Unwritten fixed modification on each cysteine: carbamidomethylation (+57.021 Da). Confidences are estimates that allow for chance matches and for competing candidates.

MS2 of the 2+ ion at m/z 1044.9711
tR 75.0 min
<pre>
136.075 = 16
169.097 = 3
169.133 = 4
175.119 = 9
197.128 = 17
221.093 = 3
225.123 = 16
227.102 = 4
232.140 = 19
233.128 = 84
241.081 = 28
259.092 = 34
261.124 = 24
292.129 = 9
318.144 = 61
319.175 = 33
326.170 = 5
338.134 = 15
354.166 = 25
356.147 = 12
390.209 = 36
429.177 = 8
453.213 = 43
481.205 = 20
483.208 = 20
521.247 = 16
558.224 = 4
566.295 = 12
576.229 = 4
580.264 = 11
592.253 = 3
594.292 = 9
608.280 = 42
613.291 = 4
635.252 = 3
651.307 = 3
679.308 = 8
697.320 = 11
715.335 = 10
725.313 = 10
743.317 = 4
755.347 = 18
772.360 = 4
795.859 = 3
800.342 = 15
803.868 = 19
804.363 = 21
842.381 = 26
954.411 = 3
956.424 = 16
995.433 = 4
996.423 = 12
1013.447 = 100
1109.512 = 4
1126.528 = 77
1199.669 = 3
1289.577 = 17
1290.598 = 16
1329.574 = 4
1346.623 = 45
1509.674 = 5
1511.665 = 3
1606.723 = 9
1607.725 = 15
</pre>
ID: (pyro)-QLEEPYGYLGNSFSMASGR [99%]
PTMs: cyclisation to pyroglutamate on the N-terminus
Precursor error: +0.9 ppm
Intensity explained: 86%
Cleavages seen: 17 of 18
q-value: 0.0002
Protein: Phthioceranic/hydroxyphthioceranic acid synthase (pks2, P9WQE9)
Neutral mass: 2087.928 Da
Annotated peaks:
136.075 immonium Y
175.119 y1
197.128 a2
221.093 YG internal
225.123 b2
227.102 EP internal
232.140 y2
233.128 PY-CO internal
241.081 EE-H2O internal
259.092 EE internal
261.124 PY internal
318.144 PYG internal
319.175 y3
326.170 a3
338.134 EEP-H2O internal
354.166 b3
356.147 EEP internal
390.209 y4
481.205 PYGY internal
483.208 b4
521.247 y5
580.264 b5
594.292 PYGYL internal
608.280 y6
651.307 PYGYLG internal
715.335 a6
725.313 b6-H2O
743.317 b6
755.347 y7
772.360 a7
800.342 b7
803.868 y15++
804.363 y15++ M+1
842.381 y8
956.424 y9
995.433 y10-H2O
996.423 y10-NH3
1013.447 y10
1109.512 y11-NH3
1126.528 y11
1329.574 y13-NH3
1346.623 y13
1509.674 y14
1606.723 y15
1607.725 y15 M+1

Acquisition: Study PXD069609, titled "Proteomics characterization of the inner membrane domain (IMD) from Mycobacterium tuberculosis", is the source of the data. Sample organism: Mycobacterium tuberculosis TBR27. Membrane domains of Mycobacterium tuberculosis were separated by sucrose density gradient into the inner membrane domain (IMD) and the conventional plasma membrane-cell wall fraction (PM-CW). Proteomes were compared in biological triplicates. A separate IP experiment used PyrD-HA to purify IMD vesicles, with wild-type as negative control. Protein digestion was performed with trypsin. Tandem mass spectra were obtained on Q Exactive.